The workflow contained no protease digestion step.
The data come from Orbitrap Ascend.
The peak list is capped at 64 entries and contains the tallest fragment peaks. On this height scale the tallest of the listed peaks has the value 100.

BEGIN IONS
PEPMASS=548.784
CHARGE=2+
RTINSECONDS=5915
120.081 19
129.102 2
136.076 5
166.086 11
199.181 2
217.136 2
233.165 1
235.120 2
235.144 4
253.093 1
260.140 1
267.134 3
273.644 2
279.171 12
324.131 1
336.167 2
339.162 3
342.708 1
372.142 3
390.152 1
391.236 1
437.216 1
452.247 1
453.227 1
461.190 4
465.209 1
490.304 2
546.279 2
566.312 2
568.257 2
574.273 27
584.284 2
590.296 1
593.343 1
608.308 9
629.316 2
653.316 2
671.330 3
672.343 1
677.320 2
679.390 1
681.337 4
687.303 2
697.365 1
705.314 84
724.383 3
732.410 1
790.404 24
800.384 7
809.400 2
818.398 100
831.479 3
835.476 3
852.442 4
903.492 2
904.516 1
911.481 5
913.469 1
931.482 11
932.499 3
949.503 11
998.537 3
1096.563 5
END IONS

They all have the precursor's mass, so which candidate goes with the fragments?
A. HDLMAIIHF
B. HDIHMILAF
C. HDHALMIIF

Candidate C, HDHALMIIF.

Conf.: 99%
Assignments:
120.081 → immonium F
166.086 → y1
253.093 → b2
279.171 → y2
324.131 → internal DHA
372.142 → b3-H2O
390.152 → b3
437.216 → internal DHAL
453.227 → internal HALM
461.190 → b4
546.279 → a5
574.273 → b5
677.320 → a6
687.303 → b6-H2O
705.314 → b6
790.404 → a7
800.384 → b7-H2O
818.398 → b7
903.492 → a8
913.469 → b8-H2O
931.482 → b8
1096.563 → prec
Likely interfering peptide: VYKVPPFTF (2+), giving y2 267.134, b3 391.236, b4 490.304, y5 608.308, b7 831.479, y7 835.476, y8 998.537